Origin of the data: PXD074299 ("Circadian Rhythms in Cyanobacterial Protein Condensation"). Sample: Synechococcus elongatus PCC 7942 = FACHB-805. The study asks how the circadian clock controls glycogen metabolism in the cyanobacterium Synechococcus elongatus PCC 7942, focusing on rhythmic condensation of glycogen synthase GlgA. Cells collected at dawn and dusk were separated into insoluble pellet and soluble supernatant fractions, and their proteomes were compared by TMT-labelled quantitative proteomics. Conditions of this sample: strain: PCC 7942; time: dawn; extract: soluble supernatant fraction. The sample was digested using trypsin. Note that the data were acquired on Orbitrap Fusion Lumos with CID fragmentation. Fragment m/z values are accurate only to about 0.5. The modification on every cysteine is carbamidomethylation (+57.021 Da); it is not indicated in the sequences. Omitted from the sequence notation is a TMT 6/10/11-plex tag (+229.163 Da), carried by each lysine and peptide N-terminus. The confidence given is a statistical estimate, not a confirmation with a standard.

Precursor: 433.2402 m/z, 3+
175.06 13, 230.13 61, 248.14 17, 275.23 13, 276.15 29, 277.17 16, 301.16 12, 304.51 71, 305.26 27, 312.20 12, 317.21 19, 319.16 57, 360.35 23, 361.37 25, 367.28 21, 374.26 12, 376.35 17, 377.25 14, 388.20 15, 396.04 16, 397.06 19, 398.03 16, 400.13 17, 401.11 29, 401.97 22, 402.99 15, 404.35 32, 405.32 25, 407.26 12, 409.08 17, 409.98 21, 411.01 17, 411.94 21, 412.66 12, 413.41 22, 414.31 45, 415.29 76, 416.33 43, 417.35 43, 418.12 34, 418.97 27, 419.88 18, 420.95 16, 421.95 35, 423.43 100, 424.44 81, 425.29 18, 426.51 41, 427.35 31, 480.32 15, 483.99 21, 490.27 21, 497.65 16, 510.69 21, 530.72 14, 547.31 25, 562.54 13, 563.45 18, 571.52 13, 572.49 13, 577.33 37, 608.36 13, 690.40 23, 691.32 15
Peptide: HLQLSGEER
Chance of being right: 0.99
Next best: n/a
Precursor mass error: -0.1 ppm
Bonds covered: 6 of 8
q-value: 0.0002
Protein's organism: Synechococcus elongatus
Observed mass: 1296.699 Da
Order not shown by the fragments: G6-E8
Annotation: 175.06 -> y_1, 361.37 -> b_4++, 367.28 -> b_1, 409.98 -> y_7++, 480.32 -> b_2, 490.27 -> y_4, 562.54 -> b_8++, 577.33 -> y_5, 608.36 -> b_3, 690.40 -> y_6